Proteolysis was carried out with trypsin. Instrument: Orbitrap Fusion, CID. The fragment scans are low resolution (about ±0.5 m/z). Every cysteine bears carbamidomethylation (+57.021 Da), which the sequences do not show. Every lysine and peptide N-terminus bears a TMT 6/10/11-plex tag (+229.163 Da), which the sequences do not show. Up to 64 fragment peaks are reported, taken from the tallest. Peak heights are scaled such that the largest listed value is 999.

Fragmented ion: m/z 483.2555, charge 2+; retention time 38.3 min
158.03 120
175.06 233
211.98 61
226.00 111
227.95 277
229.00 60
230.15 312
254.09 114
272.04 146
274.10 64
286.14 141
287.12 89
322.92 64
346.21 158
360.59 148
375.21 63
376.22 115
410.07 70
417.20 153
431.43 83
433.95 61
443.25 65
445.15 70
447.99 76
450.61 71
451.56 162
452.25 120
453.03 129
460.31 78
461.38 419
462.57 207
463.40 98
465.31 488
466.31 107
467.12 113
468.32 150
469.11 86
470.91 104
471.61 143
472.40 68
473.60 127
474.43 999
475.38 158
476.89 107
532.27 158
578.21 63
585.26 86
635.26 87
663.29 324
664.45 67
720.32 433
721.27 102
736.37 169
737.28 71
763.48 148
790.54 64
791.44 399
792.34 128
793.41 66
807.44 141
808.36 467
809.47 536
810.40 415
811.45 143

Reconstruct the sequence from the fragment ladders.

Given a precursor m/z of 483.2555 and a charge of 2+, the neutral mass equals 964.496 Da.

b ladder from the N-terminus, baseline proton = 1.007:
b1 287.12: +286.11 = G with the terminal +229.16
b 532.27: +245.15 = perhaps M + N (order unknown)
b 663.29: +131.02 = M
b 720.32: +57.03 = G
b 791.44: +71.12 = A
From the last b ion up to MH+ less water: 156.05 = R

The steps fix G[gap 245.15]MGAR, where a mass stands for residues that they leave open.

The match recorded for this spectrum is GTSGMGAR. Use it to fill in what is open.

TSG weighs 245.101, for the gap of 245.15.
The whole peptide comes to 964.496 Da, against 964.496 measured.

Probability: 98%
Explained peaks: prec-H2O++ (474.43) | b_6 (720.32) | b_7 (791.44) | b_5 (663.29) | y_1 (175.06) | b_4 (532.27) | y_4-NH3 (417.20) | y_3-NH3 (286.14) | b_7 M+1 (792.34) | y_1-NH3 (158.03) | b_6 M+1 (721.27) | b_1 (287.12) | b_5 M+1 (664.45) | y_6 (578.21)